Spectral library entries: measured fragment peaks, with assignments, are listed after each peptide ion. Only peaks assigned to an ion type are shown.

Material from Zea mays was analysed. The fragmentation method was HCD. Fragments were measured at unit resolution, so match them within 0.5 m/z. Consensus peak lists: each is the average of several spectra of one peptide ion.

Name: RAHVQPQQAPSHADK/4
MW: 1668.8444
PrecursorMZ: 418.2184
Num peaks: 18
147.2 56 y1
183.2 16 b3++
333.3 18 y3
337.3 30 a3
345.3 17 b6++
365.3 90 b3
366.3 17 b3 isotope
409.4 62 b7++
436.3 43 y12+++ or a4
464.4 59 b4
465.3 18 b4 isotope
470.3 24 y4
557.4 21 y5
564.4 21 a5
592.4 100 b5
593.5 31 b5 isotope
654.4 51 y6
655.4 17 y6 isotope
Confidence in the match: firm, 99%

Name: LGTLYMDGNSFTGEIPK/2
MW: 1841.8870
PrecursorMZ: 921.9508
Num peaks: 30
171.1 15 b2
244.2 100 y2 or a3
254.2 62 b3-H2O
272.2 66 b3
339.3 36 y3-H2O
357.3 39 y3
486.3 12 y4
520.4 16 a5
543.4 20 y5
548.4 16 b5
644.4 21 y6
645.5 9 y6 isotope
661.4 12 b6-H2O
773.4 7 y7-H2O
878.5 23 y8
879.5 10 y8 isotope
992.6 11 y9
1034.5 10 b10-H2O
1035.5 10 b10-NH3
1036.6 8 b10-NH3 isotope
1049.6 44 y10
1050.6 22 y10 isotope
1147.6 9 y11-NH3
1164.6 60 y11
1165.6 29 y11 isotope
1278.7 8 y12-NH3
1295.7 66 y12
1296.7 38 y12 isotope
1458.7 41 y13
1459.8 29 y13 isotope
Confidence in the match: firm, 99%